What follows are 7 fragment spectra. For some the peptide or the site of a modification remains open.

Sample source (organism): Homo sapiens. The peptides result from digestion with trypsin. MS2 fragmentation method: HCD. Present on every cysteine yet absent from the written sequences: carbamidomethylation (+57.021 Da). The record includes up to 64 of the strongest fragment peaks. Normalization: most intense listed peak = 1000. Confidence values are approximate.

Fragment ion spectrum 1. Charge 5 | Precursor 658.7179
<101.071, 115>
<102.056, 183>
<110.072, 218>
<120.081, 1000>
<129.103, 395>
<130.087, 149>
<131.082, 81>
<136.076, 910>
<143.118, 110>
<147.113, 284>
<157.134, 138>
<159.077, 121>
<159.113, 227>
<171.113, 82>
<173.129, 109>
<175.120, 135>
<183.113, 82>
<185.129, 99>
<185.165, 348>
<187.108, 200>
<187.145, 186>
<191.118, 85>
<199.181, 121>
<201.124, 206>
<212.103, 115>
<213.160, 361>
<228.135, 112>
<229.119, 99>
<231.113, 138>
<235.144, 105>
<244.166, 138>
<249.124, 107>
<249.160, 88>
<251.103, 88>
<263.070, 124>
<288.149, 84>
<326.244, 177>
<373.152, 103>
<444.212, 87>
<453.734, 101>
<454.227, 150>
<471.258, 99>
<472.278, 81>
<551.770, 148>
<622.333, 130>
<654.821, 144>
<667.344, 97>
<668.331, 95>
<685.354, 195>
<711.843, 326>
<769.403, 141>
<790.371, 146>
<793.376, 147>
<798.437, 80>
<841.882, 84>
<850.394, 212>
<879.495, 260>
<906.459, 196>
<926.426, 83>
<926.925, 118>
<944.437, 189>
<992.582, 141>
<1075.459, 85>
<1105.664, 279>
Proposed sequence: LNTDIAGLASAIDM[+15.9949]STNYNSDSLHFSNVFR, probability 0.90
Ions assigned:
110.07,H immonium
120.08,F immonium
131.08,AS-CO internal
136.08,Y immonium
143.12,GL-CO internal
157.13,IA-CO internal
159.08,AS internal
171.11,GL internal
173.13,SL-CO internal
175.12,y1
183.11,SL-H2O internal
185.13,IA internal
201.12,SL internal
228.14,b2
229.12,DI internal
263.07,DM[+15.9949] internal
444.21,b4
453.73,y7++
622.33,y5
654.82,y11++
667.34,b7-H2O
668.33,b7-NH3
685.35,b7
711.84,y12++
769.40,y6
793.38,y13++
798.44,b8
841.88,y14-NH3++
850.39,y14++
906.46,y7
944.44,y16++
1075.46,y18++

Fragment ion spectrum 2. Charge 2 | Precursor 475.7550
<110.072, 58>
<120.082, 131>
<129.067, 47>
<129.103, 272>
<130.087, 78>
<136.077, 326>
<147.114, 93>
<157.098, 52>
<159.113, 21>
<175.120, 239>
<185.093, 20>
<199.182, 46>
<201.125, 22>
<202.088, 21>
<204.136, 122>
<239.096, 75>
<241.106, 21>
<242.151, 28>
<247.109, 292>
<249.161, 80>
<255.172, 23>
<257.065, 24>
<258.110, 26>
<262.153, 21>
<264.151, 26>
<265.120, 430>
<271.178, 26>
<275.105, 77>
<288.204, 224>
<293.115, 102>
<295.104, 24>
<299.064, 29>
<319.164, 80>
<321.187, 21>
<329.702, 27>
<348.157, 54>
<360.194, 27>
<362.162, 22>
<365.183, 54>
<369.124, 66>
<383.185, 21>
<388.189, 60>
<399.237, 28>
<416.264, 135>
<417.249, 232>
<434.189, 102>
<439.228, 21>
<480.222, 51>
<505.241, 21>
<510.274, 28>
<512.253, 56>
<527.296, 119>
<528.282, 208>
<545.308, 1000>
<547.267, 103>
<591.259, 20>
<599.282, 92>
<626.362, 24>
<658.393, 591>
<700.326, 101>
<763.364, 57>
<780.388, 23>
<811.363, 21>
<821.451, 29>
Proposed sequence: EYIQQ[+0.9840]LR, probability 0.70 / EYIQ[+0.9840]QLR, probability 0.30
Ions assigned (first sequence):
136.08,Y immonium
175.12,y1
242.15,IQ internal
258.11,QQ[+0.9840] internal
265.12,a2
271.18,y2-NH3
275.11,b2-H2O
288.20,y2
293.12,b2
321.19,y5-NH3++
329.70,y5++
388.19,b3-H2O
399.24,y3-H2O
417.25,y3
527.30,y4-H2O
528.28,y4-NH3
545.31,y4
658.39,y5
821.45,y6

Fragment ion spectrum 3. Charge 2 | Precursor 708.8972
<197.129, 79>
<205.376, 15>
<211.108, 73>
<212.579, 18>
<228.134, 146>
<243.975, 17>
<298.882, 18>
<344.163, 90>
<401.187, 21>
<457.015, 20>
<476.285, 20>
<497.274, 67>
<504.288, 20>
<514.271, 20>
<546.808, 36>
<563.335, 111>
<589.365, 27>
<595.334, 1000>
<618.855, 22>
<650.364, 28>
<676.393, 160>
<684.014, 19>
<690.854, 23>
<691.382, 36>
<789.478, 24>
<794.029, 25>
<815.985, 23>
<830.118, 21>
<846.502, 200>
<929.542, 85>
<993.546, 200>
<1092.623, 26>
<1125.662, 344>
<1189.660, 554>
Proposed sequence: VQPVM[+15.9949]GISLTLSR, probability 0.99
Ions assigned:
197.13,PV internal
211.11,b2-NH3
228.13,b2
344.16,PVM[+15.9949] internal
401.19,PVM[+15.9949]G internal
476.29,y4
497.27,y9++
514.27,PVM[+15.9949]GI internal
546.81,y10++
563.34,y11-CH4SO++
589.37,y5
595.33,y11++
650.36,y12-H2O++
676.39,y6
789.48,y7
846.50,y8
929.54,y9-CH4SO
993.55,y9
1092.62,y10
1125.66,y11-CH4SO
1189.66,y11

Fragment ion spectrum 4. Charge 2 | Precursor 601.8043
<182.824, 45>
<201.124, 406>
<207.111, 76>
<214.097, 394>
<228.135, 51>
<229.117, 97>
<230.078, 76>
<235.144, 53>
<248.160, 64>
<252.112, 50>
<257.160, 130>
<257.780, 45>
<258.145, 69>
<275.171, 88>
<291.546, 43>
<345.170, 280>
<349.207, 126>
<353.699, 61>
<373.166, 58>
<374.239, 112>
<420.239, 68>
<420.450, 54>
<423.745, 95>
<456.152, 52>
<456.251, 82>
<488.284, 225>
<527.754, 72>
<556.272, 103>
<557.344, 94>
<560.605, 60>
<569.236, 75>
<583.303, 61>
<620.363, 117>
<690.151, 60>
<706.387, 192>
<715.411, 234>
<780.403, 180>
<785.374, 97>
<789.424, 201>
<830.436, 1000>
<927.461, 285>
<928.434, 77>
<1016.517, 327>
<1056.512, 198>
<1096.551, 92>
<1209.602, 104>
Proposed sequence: WWDNINVQK, probability 0.99
Ions assigned:
257.16,y2-H2O
258.15,y2-NH3
275.17,y2
345.17,a2
373.17,b2
374.24,y3
488.28,y4
715.41,y6
830.44,y7
928.43,b7
1016.52,y8

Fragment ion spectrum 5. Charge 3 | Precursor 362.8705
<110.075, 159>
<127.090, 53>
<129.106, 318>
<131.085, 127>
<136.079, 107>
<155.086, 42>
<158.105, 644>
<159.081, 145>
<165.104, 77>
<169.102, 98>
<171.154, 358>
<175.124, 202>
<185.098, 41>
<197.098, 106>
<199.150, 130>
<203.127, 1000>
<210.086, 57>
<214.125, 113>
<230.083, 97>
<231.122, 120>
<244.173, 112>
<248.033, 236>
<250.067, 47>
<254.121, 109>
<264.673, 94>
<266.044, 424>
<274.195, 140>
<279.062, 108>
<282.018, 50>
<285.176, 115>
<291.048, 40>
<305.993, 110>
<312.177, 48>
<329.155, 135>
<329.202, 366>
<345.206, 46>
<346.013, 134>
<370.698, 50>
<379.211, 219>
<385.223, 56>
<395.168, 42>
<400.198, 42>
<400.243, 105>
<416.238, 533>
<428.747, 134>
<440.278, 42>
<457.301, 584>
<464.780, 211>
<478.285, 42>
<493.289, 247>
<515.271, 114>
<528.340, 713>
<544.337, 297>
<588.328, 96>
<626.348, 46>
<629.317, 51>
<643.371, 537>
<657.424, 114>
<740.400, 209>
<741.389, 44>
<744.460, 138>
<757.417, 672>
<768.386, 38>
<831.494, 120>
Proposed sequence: TGPSSLKSPGR, probability 0.60
Ions assigned:
329.20,y6++
370.70,b8-H2O++
416.24,y8++
740.40,b8-H2O
741.39,b8-NH3

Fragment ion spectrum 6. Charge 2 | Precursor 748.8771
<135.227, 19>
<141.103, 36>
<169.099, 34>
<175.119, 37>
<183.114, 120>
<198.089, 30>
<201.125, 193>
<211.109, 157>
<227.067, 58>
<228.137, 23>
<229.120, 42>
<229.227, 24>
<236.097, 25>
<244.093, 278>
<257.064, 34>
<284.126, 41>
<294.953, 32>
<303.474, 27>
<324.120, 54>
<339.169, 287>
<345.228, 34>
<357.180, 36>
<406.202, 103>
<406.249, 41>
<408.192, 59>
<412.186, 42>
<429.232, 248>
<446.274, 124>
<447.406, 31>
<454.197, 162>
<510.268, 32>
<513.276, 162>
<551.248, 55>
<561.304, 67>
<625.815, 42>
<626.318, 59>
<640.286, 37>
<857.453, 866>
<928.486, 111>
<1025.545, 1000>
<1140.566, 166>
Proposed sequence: EVQDPAPAQDTGLR, probability 0.99
Ions assigned:
141.10,PA-CO internal
169.10,PA internal
175.12,y1
201.13,a2
211.11,b2-H2O
228.14,VQ internal
229.12,b2
244.09,QD internal
284.13,DPA internal
339.17,b3-H2O
345.23,y3
357.18,b3
412.19,QDPA internal
429.23,y8++
446.27,y4
454.20,b4-H2O
513.28,y10++
551.25,b5-H2O
561.30,y5
625.82,y12-H2O++
626.32,y12-NH3++
640.29,b6
857.45,y8
928.49,y9
1025.55,y10
1140.57,y11

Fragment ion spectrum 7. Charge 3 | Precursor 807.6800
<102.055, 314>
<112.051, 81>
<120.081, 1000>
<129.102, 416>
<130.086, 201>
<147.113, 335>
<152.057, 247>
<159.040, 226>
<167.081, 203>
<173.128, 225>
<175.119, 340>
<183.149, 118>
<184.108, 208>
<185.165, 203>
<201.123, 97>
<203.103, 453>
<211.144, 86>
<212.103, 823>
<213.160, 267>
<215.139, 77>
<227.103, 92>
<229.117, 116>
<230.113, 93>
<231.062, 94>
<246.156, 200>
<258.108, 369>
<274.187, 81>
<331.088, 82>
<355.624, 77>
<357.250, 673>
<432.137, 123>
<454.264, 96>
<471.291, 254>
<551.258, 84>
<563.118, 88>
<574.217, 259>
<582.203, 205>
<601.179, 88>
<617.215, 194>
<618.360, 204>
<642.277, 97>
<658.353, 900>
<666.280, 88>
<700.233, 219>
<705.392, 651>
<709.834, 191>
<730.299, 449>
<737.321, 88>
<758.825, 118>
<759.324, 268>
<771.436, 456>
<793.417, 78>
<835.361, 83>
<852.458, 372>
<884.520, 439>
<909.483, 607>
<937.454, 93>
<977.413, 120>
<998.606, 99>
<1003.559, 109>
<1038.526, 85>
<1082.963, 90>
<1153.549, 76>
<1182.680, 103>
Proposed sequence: [+43.0058]-DVPNPNQDDDDDEGFSFNPLK, probability 0.99
Ions assigned:
102.06,E immonium
120.08,F immonium
129.10,y1-H2O
130.09,y1-NH3
147.11,y1
159.04,b1
230.11,a2
258.11,b2
357.25,y3
454.26,y4-NH3
471.29,y4
551.26,PNPNQ internal
618.36,y5
666.28,PNPNQD internal
705.39,y6
852.46,y7
909.48,y8
1038.53,y9
1153.55,y10